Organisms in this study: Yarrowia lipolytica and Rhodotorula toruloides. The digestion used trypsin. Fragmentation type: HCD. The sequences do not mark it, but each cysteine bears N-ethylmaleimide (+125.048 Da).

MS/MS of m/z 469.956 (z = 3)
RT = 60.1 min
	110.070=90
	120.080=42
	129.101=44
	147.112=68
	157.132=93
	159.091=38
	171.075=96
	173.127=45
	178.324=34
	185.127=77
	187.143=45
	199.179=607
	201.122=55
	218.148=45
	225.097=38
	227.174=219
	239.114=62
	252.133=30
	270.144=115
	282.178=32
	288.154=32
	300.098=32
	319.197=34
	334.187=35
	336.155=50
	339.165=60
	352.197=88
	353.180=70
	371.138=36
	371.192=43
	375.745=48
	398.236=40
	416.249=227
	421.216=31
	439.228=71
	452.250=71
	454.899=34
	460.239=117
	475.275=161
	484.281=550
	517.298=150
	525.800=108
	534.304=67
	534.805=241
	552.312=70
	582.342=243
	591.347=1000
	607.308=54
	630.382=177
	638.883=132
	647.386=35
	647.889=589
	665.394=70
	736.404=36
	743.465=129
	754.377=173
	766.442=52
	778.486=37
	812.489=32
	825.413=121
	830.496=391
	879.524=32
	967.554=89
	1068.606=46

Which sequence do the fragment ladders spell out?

The 3+ precursor ion, m/z 469.956, has neutral mass 1406.846 Da.

In the y series, reading runs from the C-terminus and begins at water plus a proton (19.018):
y1 147.112: +128.094 = K
y2 218.148: +71.036 = A
y3 319.197: +101.049 = T
y4 416.249: +97.052 = P
y5 517.298: +101.049 = T
y6 630.382: +113.084 = L/I
y7 743.465: +113.083 = L/I
y8 830.496: +87.031 = S
y9 967.554: +137.058 = H
y10 1068.606: +101.052 = T
Spacing between the final y ion and MH+: 339.25 = a gap, not read here

Here is the b series, read from the N-terminus and starting from a proton (1.007):
b2 227.174: +226.167 = maybe L/I + L/I
b ion 665.394: +438.220 = a gap, not read here
b ion 778.486: +113.092 = L/I

The complement of y 1068.606 lies 113.08 from b 227.174: L/I

So far the sequence reads [226.167 Da]LTHSLLTPTAK, with masses in place of the unread parts. L = Leu or Ile.

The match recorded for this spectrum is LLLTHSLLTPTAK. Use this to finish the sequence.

LL accounts for the 226.167 gap (calc. 226.168).
Peptide mass: 1406.850 Da (calculated).

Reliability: very strong
Assignments:
- imm(H), 110.07
- y1-H2O, 129.10
- y1, 147.11
- a2, 199.18
- y2-NH3, 201.12
- y2, 218.15
- internal HS, 225.10
- b2, 227.17
- internal TH, 239.11
- internal PTA-H2O, 252.13
- internal PTA, 270.14
- y3, 319.20
- internal LTH-H2O, 334.19
- internal LTH, 352.20
- internal TPTA, 371.19
- y4-H2O, 398.24
- y4, 416.25
- internal LTHS, 439.23
- y9-H2O²⁺, 475.28
- y9²⁺, 484.28
- y5, 517.30
- y10-H2O²⁺, 525.80
- y10²⁺, 534.81
- y11-H2O²⁺, 582.34
- y11²⁺, 591.35
- y6, 630.38
- y12-H2O²⁺, 638.88
- b6-H2O, 647.39
- y12²⁺, 647.89
- b6, 665.39
- y7, 743.47
- b7, 778.49
- y8-H2O, 812.49
- y8, 830.50
- y9, 967.55
- y10, 1068.61
Probably co-isolated: IAFFPTDK (2+, m/z 469.75): b2 185.13, y4 460.24, y5 607.31, y6 754.38, y7 825.41